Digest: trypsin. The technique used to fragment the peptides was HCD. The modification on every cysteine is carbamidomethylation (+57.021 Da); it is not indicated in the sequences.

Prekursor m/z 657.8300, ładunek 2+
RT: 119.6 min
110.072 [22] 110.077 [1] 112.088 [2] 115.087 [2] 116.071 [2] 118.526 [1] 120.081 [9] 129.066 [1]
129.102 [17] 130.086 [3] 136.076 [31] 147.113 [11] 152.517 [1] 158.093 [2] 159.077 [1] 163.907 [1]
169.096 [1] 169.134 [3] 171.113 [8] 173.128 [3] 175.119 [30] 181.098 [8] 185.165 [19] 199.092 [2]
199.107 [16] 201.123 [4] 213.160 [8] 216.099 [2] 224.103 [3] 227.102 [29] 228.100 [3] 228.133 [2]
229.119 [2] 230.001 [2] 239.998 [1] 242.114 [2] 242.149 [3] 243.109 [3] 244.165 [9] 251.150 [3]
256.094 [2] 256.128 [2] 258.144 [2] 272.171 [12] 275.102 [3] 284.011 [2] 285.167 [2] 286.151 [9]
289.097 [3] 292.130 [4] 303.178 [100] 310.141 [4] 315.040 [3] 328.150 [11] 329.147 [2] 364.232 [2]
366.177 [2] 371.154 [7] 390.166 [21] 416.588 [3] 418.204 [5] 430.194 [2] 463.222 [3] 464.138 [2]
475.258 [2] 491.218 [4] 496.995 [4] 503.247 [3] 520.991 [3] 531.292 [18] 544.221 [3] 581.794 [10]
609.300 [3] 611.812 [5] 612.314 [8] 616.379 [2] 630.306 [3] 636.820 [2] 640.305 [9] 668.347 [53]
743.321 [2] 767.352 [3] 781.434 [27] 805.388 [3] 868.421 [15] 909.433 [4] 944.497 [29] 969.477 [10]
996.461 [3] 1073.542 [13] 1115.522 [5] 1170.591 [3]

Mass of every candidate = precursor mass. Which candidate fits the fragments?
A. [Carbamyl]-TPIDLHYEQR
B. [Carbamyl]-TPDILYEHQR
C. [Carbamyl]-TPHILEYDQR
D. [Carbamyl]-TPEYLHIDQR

Select D ([Carbamyl]-TPEYLHIDQR). Ion matches (b and y): 5 for A, 5 for B, 6 for C and 11 for D.

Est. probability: 0.90
Peaks accounted for:
imm. H: 110.072
imm. R-NH3: 112.088
imm. Y: 136.076
y1-NH3: 158.093
y1: 175.119
int PE-CO: 199.107
int ID-CO: 201.123
b2-H2O: 224.103
int PE: 227.102
int ID: 229.119
b2: 242.114
int LH: 251.150
y2-H2O: 285.167
y2-NH3: 286.151
y2: 303.178
int LHI: 364.232
int HID: 366.177
b3: 371.154
int PEY: 390.166
y3: 418.204
y4: 531.292
int PEYLH: 640.305
y5: 668.347
y6: 781.434
y7: 944.497
y8: 1073.542
y9: 1170.591